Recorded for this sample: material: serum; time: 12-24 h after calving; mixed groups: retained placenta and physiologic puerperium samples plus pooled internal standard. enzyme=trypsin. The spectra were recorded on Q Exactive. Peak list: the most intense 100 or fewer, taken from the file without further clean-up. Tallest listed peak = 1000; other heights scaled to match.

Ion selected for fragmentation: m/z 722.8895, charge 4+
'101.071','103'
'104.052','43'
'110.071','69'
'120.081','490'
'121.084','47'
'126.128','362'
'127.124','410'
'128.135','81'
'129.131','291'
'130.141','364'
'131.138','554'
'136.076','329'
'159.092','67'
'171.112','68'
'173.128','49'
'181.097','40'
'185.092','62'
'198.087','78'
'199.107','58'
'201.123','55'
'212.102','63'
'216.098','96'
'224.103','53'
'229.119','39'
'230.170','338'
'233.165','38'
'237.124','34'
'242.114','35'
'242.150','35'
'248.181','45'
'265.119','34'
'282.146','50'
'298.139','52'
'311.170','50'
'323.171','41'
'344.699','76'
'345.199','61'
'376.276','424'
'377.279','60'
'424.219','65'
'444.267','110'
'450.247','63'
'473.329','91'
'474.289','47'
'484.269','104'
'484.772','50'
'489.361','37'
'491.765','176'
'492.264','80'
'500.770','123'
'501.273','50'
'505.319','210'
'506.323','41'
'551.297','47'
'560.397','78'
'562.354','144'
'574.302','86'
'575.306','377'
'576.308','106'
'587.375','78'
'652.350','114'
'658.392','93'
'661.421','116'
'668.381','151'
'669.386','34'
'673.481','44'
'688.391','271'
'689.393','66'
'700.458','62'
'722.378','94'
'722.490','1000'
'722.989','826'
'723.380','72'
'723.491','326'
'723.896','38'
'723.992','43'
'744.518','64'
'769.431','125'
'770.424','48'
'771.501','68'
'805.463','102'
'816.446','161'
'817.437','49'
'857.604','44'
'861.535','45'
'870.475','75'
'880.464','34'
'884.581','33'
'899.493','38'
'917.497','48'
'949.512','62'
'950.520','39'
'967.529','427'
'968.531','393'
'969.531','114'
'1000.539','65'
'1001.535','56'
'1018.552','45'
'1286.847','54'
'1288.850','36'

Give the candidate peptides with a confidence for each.
[+229.1629]-DVMLQTTFLDSINTLPTTYEK[+229.1629]
Chance of being right: 99%

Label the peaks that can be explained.
  376.276 y1+
  505.319 y2+
  668.381 y3+
  769.431 y4+
  870.475 y5+
  967.529 y6+
  484.269 y6++
  444.267 b2+
  575.306 b3+
  688.391 b4+
  816.446 b5+
  917.497 b6+
  1018.552 b7+
  949.512 y6-H2O+
  899.493 b6-H2O+
  1000.539 b7-H2O+
  171.112 int PT-CO
  173.128 int SI-CO
  181.097 int PT-H2O
  198.087 int NT-H2O
  199.107 int PT
  201.123 int SI
  216.098 int NT
  229.119 int LD
  237.124 int TY-CO
  242.150 int LQ
  265.119 int TY
  101.071 imm. Q
  104.052 imm. M
  120.081 imm. F
  136.076 imm. Y
  230.170 intact tag
  126.128 tag reporter
  127.124 tag reporter
  128.135 tag reporter
  129.131 tag reporter
  130.141 tag reporter
  131.138 tag reporter
  121.084 imm. F M+1
  377.279 y1+ M+1
  484.772 y6++ M+1
  506.323 y2+ M+1
  576.308 b3+ M+1
  669.386 y3+ M+1
  689.393 b4+ M+1
  950.520 y6-H2O+ M+1
  968.531 y6+ M+1
  969.531 y6+ M+2
  1001.535 b7-H2O+ M+1

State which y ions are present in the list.
y1, y2, y3, y4, y5 and y6.